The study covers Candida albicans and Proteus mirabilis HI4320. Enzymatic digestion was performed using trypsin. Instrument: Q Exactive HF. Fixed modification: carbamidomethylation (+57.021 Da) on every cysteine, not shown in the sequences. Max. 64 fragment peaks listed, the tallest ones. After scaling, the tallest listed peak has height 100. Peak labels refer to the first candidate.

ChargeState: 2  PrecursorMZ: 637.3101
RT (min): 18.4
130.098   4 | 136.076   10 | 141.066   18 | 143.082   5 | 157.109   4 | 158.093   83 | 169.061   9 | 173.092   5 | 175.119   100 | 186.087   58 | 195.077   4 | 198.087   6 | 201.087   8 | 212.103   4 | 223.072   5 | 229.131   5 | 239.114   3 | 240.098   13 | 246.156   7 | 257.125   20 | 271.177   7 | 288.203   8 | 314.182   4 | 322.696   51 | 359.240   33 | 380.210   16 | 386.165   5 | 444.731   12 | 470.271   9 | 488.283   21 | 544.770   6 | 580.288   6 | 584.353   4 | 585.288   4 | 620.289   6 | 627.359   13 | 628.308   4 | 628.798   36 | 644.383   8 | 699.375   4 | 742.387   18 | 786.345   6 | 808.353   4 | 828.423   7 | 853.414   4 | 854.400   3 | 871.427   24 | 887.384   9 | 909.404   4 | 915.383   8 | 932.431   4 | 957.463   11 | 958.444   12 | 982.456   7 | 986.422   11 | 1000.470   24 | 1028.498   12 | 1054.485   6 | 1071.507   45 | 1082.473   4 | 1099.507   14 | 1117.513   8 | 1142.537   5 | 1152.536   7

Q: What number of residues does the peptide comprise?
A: Length: 11 residues.

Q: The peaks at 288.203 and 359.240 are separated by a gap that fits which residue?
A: The separation is 71.037, consistent with alanine (A) at residue mass 71.037.

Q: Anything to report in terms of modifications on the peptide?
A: No modifications to list.

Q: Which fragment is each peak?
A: int AA at 143.08 | y1-H2O+ at 157.11 | a2+ at 158.09 | b2-NH3+ at 169.06 | int AE-CO at 173.09 | y1+ at 175.12 | b2+ at 186.09 | int AE at 201.09 | a3+ at 229.13 | b3-H2O+ at 239.11 | b3-NH3+ at 240.10 | b3+ at 257.13 | y2-NH3+ at 271.18 | y2+ at 288.20 | y5-NH3++ at 314.18 | y5++ at 322.70 | y3+ at 359.24 | y6++ at 380.21 | b4+ at 386.17 | y7++ at 444.73 | y4-H2O+ at 470.27 | y4+ at 488.28 | y9++ at 544.77 | y10++ at 580.29 | y5-NH3+ at 627.36 | parent-H2O++ at 628.31 | parent-NH3++ at 628.80 | y5+ at 644.38 | y6-NH3+ at 742.39 | b7+ at 786.35 | y7-NH3+ at 871.43 | a8+ at 887.38 | b8+ at 915.38 | b9+ at 986.42 | y8-NH3+ at 1000.47 | y9-NH3+ at 1071.51 | b10-NH3+ at 1082.47 | b10+ at 1099.51 | y10-NH3+ at 1142.54

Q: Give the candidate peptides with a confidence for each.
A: NAAEEDREALR, very strong, 99%

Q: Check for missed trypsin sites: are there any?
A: Missed sites: 1, after R7.

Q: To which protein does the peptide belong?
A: Cell division protein FtsZ (ftsZ, B4F106, Proteus mirabilis), residues 79 to 89.

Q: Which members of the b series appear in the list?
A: b2, b3, b4, b7, b8, b9 and b10.